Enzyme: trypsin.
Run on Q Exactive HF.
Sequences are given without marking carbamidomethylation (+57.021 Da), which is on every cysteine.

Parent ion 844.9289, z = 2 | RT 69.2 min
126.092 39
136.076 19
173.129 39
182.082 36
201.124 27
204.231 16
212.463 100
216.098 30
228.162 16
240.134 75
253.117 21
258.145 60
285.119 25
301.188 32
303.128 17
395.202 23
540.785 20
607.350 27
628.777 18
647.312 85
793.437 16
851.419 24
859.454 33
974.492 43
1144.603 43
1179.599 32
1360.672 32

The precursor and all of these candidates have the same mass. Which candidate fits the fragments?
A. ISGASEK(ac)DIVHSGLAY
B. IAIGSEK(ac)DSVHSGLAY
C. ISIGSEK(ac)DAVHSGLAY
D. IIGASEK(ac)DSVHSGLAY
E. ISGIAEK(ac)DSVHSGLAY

A, that is, ISGASEK(ac)DIVHSGLAY. Count of matched b and y ions: 9 for A, 4 for B, 5 for C, 4 for D and 6 for E.

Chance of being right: 99%
Assigned peaks:
126.092  imm K(ac)-NH3
136.076  imm Y
173.129  a(2)
182.082  y(1)
201.124  b(2)
216.098  internal SGA
240.134  b(3)-H2O
253.117  y(2)
258.145  b(3)
303.128  internal SGAS
395.202  internal HSGL
647.312  y(6)
974.492  y(9)
1144.603  y(10)
1179.599  b(11)
1360.672  y(12)